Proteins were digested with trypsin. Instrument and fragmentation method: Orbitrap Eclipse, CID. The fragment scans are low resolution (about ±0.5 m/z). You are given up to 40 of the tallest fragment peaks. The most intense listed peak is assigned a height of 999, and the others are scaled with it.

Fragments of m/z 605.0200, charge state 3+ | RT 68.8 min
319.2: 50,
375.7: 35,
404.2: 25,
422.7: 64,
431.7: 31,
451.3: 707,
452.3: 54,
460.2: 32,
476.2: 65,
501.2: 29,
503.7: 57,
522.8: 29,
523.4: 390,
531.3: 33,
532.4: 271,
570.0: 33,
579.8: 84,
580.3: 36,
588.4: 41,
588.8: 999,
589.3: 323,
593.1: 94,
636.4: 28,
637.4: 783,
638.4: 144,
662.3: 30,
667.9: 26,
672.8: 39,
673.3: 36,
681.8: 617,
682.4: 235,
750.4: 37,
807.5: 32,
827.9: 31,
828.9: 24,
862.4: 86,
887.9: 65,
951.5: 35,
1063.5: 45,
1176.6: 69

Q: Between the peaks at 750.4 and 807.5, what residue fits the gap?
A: They sit 57.1 apart, and that matches glycine (G) (residue mass 57.0).

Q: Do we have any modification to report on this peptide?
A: Yes, specifically a TMTpro tag on the N-terminus and a TMTpro tag on K11.

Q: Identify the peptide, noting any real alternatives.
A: [TMTpro]-QTQTVGSGLWK[TMTpro]
Est. probability: 99%

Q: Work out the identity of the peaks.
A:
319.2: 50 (y2++),
375.7: 35 (y3++),
404.2: 25 (none),
422.7: 64 (b5-H2O++),
431.7: 31 (b5++),
451.3: 707 (y1+),
452.3: 54 (y1+ isotope),
460.2: 32 (b6++),
476.2: 65 (y6++),
501.2: 29 (none),
503.7: 57 (b7++),
522.8: 29 (none),
523.4: 390 (b8-H2O++),
531.3: 33 (none),
532.4: 271 (b8++),
570.0: 33 (none),
579.8: 84 (b9-H2O++),
580.3: 36 (none),
588.4: 41 (none),
588.8: 999 (b9++),
589.3: 323 (none),
593.1: 94 (none),
636.4: 28 (none),
637.4: 783 (y2+),
638.4: 144 (y2+ isotope),
662.3: 30 (b3+),
667.9: 26 (none),
672.8: 39 (none),
673.3: 36 (none),
681.8: 617 (b10++),
682.4: 235 (none),
750.4: 37 (y3+),
807.5: 32 (y4+),
827.9: 31 (none),
828.9: 24 (none),
862.4: 86 (b5+),
887.9: 65 (none),
951.5: 35 (y6+),
1063.5: 45 (b8+),
1176.6: 69 (b9+)

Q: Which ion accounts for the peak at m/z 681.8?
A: That's b10++ at m/z 681.8, in other words the first 10 residues (QTQTVGSGLW), charge 2+.

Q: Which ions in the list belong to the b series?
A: b3, b5, b6, b7, b8, b9 and b10.

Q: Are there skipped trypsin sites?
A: Missed sites: 0.